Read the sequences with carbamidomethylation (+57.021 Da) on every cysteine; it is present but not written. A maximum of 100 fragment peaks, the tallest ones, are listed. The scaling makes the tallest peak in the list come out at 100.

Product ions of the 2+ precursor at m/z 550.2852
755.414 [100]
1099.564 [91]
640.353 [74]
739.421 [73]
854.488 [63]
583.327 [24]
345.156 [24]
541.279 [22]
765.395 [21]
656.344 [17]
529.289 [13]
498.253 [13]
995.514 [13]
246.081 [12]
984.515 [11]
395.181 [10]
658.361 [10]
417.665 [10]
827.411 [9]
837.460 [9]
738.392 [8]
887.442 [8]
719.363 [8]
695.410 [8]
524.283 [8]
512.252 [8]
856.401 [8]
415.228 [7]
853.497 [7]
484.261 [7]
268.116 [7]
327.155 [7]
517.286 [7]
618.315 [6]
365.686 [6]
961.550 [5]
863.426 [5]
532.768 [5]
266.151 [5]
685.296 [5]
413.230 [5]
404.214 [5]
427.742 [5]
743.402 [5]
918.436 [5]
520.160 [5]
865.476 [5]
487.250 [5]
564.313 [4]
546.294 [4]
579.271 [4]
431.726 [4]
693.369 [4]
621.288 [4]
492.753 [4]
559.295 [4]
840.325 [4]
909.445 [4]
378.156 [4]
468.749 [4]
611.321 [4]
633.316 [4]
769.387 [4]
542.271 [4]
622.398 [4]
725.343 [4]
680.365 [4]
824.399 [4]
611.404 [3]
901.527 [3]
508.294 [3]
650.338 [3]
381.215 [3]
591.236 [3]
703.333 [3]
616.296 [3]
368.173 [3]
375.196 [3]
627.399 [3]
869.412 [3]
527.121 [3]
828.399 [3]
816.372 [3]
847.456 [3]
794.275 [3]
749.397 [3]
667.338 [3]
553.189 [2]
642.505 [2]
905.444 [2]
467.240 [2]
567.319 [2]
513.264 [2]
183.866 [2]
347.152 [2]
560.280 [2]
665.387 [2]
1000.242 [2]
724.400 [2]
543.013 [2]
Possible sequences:
1. NMVVQFHKP - 98%
Modifications: none
Monoisotopic mass: 1098.5644 Da
Precursor error: -7.8 ppm
Bonds covered: 6 of 8
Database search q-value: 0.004
From protein: RRM domain-containing protein (PDIGIT_LOCUS1746, A0A9W4U3T0)
Observed mass: 1098.556 Da
Peptide ends: one end was not made by the enzyme
Peaks accounted for: b3-H2O 327.16, b3 345.16, y3 381.22, y7++ 427.74, b8++ 492.75, prec-H2O++ 541.28, y5 656.34, b6 719.36, y6-NH3 738.39, y6 755.41, y7-NH3 837.46, y7 854.49, b7 856.40, b8 984.52, prec 1099.56

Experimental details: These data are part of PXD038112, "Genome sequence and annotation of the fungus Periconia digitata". Sample species: Periconia digitata. Recorded for this sample: strain: Y3 (CNCM I-4278); material: mycelium. Peptides were produced with trypsin as the protease. These spectra were measured on timsTOF Pro.